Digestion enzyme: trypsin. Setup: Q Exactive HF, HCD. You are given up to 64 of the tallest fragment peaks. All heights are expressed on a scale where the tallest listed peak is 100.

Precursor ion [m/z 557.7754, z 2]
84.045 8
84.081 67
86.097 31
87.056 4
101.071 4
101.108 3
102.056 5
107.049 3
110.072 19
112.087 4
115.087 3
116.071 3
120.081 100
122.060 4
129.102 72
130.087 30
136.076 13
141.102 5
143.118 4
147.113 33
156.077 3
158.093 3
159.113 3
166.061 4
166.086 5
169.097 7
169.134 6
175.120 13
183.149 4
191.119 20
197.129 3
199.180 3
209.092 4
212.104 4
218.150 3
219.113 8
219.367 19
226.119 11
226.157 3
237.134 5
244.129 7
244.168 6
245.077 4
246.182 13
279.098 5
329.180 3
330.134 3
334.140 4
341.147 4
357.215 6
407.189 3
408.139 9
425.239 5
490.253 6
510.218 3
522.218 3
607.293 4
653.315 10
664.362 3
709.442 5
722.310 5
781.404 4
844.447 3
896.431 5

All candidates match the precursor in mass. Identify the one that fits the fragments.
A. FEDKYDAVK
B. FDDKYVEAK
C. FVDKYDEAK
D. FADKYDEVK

D (FADKYDEVK).

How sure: confident
Fragment matches:
immonium F 120.081
y1-H2O 129.102
immonium K-NH3 84.081
y1 147.113
y1-NH3 130.087
a2 191.119
y2 246.182
immonium Y 136.076
y5 653.315
YDE internal 408.139
b2 219.113
immonium E-H2O 84.045
y3-H2O 357.215
y4 490.253
y7 896.431
immonium E 102.056
b6-H2O 722.310
y6 781.404
b5-H2O 607.293
b3 334.140
DKY internal 407.189
immonium K 101.108
DKYD internal 522.218